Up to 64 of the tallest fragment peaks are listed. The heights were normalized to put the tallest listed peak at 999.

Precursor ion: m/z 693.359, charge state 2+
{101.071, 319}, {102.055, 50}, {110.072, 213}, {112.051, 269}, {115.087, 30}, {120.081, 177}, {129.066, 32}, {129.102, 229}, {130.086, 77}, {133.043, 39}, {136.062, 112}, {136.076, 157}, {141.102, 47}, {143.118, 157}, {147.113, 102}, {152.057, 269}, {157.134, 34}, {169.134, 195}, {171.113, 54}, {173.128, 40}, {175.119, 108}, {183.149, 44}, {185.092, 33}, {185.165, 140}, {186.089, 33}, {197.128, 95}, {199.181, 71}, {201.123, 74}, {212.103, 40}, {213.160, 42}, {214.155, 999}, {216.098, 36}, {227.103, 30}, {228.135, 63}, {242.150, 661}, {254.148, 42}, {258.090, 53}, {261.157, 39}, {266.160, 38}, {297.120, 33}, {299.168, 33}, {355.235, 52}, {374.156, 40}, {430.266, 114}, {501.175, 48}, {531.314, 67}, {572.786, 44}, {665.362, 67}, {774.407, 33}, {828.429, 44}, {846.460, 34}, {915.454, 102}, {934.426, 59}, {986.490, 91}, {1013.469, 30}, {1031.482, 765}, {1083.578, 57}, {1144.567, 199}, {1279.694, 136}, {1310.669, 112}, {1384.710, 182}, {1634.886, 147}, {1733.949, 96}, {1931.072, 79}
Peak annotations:
- a2, 214.155
- y9, 1031.482
- b2, 242.150
- a1, 101.071
- y1-H2O, 129.102
- y10, 1144.567
- y4, 430.266
- y1, 147.113
- y1-NH3, 130.086
- y5, 531.314
- y8, 934.426
- int(PC[+57.0215]), 258.090
- b3, 355.235
- int(PC[+57.0215]QD), 501.175
- y10^2, 572.786
- Imm-C(cam), 133.043
- int(PS), 185.092
- b1, 129.066
- y9-H2O, 1013.469
Assignment: [+57.0215]-AILPC[+57.0215]QDTPSVK - 0.85
PTMs: carbamidomethylation on the N-terminus and carbamidomethylation on C5
Elemental formula: C59H100N16O20S
Share of listed intensity explained: 50%
Bond coverage: 7 of 11
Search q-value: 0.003
Residues whose order the peaks leave open: C5-D7, P9-V11

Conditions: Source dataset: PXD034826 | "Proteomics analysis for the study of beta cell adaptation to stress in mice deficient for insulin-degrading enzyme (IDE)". The analysed material came from Mus musculus. The study asks how deficiency of insulin-degrading enzyme (IDE) affects protein homeostasis and the unfolded protein response in pancreatic beta cells. Islets from three IDE knockout and three wild-type non-obese diabetic (NOD) mice were compared by label-free proteomics, each sample injected three times. Sample details: strain: NOD; material: pancreatic islets. The peptides result from digestion with trypsin. The instrument in this experiment was timsTOF. Where isotope peaks gave a fragment's charge, it was converted to its singly charged m/z.